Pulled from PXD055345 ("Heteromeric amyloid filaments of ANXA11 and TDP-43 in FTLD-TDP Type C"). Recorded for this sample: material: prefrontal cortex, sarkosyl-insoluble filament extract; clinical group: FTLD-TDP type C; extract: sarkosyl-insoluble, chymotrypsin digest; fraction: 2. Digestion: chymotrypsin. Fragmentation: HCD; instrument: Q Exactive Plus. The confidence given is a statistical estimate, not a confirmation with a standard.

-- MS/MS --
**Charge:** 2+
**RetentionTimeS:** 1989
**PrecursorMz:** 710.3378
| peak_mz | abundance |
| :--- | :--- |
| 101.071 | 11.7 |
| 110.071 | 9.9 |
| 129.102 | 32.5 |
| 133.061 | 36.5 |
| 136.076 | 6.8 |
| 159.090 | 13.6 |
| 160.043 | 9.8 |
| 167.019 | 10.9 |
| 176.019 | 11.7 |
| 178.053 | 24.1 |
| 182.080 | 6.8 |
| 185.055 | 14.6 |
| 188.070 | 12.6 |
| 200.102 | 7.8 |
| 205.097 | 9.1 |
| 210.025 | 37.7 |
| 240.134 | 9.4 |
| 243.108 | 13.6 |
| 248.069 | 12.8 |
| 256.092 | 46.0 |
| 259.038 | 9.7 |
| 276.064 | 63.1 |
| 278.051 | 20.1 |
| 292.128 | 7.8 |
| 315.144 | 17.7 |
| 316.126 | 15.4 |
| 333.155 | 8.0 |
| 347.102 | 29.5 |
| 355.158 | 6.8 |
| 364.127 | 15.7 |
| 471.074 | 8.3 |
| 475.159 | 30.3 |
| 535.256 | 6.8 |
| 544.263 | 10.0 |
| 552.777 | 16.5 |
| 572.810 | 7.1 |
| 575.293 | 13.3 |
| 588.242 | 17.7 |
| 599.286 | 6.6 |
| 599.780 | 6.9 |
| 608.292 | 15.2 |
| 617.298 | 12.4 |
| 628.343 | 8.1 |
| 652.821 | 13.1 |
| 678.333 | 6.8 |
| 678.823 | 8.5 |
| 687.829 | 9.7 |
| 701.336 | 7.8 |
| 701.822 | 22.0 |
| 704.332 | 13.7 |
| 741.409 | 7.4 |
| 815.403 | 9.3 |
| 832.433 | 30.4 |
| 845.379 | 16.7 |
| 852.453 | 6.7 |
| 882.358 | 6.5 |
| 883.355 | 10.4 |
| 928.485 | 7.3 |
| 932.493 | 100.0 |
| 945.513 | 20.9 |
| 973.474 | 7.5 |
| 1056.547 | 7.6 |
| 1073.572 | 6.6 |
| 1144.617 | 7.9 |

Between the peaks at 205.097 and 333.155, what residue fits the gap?
Observed 128.058, residue mass 128.059, matched to glutamine (Q).

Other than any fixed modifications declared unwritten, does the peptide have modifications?
Yes. To report: carbamidomethylation on C2.

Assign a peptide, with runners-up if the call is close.
DC[Carbamidomethyl]AQLKEKNQW
Conf.: near certain, 99%

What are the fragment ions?
101.071 -> immonium Q, 159.090 -> immonium W, 200.102 -> AQ internal, 205.097 -> y1, 243.108 -> NQ internal, 248.069 -> a2, 276.064 -> b2, 315.144 -> y2-H2O, 316.126 -> y2-NH3, 333.155 -> y2, 347.102 -> b3, 475.159 -> b4, 535.256 -> b9-H2O^2, 544.263 -> b9^2, 572.810 -> y9^2, 575.293 -> y4, 588.242 -> b5, 599.286 -> b10-H2O^2, 599.780 -> b10-NH3^2, 608.292 -> b10^2, 652.821 -> y10^2, 701.336 -> p-H2O^2, 701.822 -> p-NH3^2, 704.332 -> y5, 815.403 -> y6-NH3, 832.433 -> y6, 845.379 -> b7, 928.485 -> y7-NH3, 945.513 -> y7, 973.474 -> b8, 1056.547 -> y8-NH3, 1073.572 -> y8, 1144.617 -> y9

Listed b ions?
b2, b3, b4, b5, b7, b8, b9 and b10.

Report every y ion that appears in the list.
y1, y2, y4, y5, y6, y7, y8, y9 and y10.

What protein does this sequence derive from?
2',3'-cyclic-nucleotide 3'-phosphodiesterase (CNP, P09543), residues 157 to 167.

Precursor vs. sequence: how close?
Calc. m/z 710.3379, error -0.1 ppm.